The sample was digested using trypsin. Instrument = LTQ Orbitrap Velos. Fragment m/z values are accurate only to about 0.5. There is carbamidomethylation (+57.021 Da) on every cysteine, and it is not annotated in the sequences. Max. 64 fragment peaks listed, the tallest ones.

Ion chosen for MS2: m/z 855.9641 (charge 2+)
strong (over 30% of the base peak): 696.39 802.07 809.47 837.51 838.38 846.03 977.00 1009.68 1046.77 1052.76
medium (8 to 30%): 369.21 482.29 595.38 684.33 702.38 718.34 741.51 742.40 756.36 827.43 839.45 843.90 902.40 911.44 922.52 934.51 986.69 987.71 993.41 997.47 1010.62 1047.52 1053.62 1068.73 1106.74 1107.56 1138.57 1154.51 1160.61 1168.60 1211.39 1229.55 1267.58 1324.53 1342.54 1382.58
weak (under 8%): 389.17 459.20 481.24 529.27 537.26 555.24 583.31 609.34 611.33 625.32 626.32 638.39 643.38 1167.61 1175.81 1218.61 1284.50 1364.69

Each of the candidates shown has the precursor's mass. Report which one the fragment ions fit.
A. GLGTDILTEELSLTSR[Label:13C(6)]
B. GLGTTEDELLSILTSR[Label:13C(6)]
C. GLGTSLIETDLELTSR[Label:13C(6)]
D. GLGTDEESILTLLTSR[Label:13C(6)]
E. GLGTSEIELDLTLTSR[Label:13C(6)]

Answer D: GLGTDEESILTLLTSR[Label:13C(6)].

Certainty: firm, 99%
Annotation: {"y3": 369.21, "y4": 482.29, "b6-H2O": 555.24, "y5": 595.38, "y11-H2O++": 625.32, "b7-H2O": 684.33, "y6": 696.39, "b7": 702.38, "y13++": 742.40, "y7": 809.47, "y15++": 827.43, "b9": 902.40, "y8": 922.52, "b10-H2O": 997.47, "y9": 1009.68, "y9 isotope": 1010.62, "y10": 1138.57, "b12": 1229.55, "y11": 1267.58, "y12-H2O": 1364.69, "y12": 1382.58}